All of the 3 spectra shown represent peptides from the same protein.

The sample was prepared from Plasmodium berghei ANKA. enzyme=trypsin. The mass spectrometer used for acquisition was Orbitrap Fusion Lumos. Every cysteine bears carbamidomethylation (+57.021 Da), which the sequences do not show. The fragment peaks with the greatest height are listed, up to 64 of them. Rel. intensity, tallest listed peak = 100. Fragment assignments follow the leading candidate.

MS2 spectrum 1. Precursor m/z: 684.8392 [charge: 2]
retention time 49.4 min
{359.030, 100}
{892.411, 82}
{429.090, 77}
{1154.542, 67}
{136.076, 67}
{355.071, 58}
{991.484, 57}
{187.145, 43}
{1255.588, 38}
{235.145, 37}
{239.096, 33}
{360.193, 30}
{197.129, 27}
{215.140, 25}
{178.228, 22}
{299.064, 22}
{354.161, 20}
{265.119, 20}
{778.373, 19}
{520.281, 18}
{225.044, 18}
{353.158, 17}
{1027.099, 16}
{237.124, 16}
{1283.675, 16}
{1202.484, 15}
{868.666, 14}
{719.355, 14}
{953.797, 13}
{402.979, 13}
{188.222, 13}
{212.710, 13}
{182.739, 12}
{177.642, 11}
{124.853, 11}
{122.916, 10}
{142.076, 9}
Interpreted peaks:
520.281: y4
778.373: y6 +EE
892.411: y7 +N
991.484: y8 +V
1154.542: y9 +Y
1255.588: y10 +T
215.140: b2 +IT
197.129: b2-H2O
360.193: b3-H2O
187.145: a2
237.124: int TY-CO
265.119: int TY
136.076: imm. Y
Candidates:
1. ITYVNEEMIEK - 0.99

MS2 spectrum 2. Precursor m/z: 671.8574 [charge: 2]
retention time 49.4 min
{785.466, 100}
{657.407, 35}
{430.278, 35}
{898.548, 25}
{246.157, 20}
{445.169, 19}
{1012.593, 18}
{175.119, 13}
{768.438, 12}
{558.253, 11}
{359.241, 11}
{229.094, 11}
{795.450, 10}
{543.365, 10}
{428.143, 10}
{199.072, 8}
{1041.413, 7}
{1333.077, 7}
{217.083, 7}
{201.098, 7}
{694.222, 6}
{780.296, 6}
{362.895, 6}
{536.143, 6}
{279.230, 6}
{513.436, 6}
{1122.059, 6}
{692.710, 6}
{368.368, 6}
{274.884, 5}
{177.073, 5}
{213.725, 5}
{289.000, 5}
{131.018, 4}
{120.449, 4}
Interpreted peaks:
175.119: y1 +R
246.157: y2 +A
359.241: y3 +I
430.278: y4 +A
543.365: y5 +I
657.407: y6 +N
785.466: y7 +Q
898.548: y8 +I
1012.593: y9 +N
217.083: b2 +DT
445.169: b4 +NN
558.253: b5 +I
768.438: y7-NH3
199.072: b2-H2O
428.143: b4-NH3
201.098: int NN-CO
229.094: int NN
Candidates:
1. DTNNIQNIAIAR - 0.99

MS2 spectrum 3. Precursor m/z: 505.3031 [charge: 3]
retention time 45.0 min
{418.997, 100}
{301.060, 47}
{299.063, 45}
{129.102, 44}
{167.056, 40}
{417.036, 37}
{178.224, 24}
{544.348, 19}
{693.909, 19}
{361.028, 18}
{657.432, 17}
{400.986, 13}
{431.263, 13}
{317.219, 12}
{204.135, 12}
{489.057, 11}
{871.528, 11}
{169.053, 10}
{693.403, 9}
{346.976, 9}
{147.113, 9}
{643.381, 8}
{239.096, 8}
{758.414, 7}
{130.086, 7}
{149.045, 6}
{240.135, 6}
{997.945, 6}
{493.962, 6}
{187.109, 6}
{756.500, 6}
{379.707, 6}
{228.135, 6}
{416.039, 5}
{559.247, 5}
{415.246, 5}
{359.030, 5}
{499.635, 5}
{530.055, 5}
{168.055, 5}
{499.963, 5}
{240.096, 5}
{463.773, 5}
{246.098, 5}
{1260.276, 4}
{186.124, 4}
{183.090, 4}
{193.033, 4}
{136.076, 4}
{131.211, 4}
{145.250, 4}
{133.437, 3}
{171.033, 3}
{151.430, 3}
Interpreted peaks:
147.113: y1 +K
204.135: y2 +G
317.219: y3 +L
431.263: y4 +N
544.348: y5 +I
657.432: y6 +L
756.500: y7 +V
871.528: y8 +D
693.403: y13²⁺
643.381: b6
758.414: b7 +D
379.707: b7²⁺
129.102: y1-H2O
130.086: y1-NH3
186.124: y2-H2O
187.109: y2-NH3
Candidates:
1. KTGVEKDVLINLGK - 0.99

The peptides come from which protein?
2-oxoglutarate dehydrogenase E1 component, putative (PBANKA_0710100, A0A509AHD6).

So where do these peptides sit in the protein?
ITYVNEEMIEK (103-113), KTGVEKDVLINLGK (605-618), DTNNIQNIAIAR (913-924).

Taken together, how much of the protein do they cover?
4%, that is 37 of 1038 residues.